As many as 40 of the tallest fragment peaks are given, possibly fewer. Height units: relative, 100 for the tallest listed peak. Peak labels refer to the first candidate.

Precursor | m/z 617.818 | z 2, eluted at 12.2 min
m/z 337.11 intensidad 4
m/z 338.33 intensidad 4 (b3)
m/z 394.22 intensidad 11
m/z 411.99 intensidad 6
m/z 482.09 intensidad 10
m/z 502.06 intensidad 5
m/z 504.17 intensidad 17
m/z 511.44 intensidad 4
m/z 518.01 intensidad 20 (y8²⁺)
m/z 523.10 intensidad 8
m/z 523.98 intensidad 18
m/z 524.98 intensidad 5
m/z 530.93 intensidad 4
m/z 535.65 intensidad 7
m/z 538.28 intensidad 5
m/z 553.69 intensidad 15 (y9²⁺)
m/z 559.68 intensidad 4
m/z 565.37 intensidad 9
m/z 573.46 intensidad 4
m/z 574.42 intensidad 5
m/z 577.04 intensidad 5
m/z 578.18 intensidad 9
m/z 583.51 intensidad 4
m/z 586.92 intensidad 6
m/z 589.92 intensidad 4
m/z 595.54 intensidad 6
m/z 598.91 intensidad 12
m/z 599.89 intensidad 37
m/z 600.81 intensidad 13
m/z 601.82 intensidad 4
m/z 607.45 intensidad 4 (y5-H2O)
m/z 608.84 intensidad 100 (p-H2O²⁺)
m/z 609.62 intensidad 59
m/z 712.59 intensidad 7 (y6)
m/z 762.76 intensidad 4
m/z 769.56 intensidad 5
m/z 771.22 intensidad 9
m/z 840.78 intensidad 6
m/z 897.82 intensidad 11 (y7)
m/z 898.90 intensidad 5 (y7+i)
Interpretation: EAHK[Carbamidomethyl]SEIAHR
Reliability: doubtful, 30%
Other possibilities: EAHKSEIAH[Carbamidomethyl]R, doubtful, 10%; EAH[Carbamidomethyl]KSEIAHR, doubtful, 5%; something else, tentative, 55%

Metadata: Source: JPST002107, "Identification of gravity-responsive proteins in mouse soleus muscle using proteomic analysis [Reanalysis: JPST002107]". The sample was taken from Mus musculus. Enzyme used for proteolysis: trypsin. The instrument in this experiment was LTQ Orbitrap Elite; ions were fragmented by CID. Low-resolution MS/MS; allow 0.5 m/z on fragment masses.